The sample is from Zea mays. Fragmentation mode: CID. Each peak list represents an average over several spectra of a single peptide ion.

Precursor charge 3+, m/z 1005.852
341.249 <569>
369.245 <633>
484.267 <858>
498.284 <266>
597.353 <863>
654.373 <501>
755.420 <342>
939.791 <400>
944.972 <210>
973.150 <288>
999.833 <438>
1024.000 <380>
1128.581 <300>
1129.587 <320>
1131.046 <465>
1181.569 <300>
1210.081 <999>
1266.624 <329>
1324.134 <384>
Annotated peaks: a4 341.249 | b4 369.245 | b5 484.267 | b6 597.353 | b7 654.373 | b8 755.420 | y29+++ 939.791 | prec-H2O+++ 999.833 | b12 1128.581 | b12 isotope 1129.587 | y23++ 1131.046 | y24++ 1181.569 | y25++ 1210.081 | y26++ 1266.624 | y27++ 1324.134
Best match: VVGIDLGTTNSAVAAM(+15.99)EGGKPTIVTNAEGAR (prob. 60%)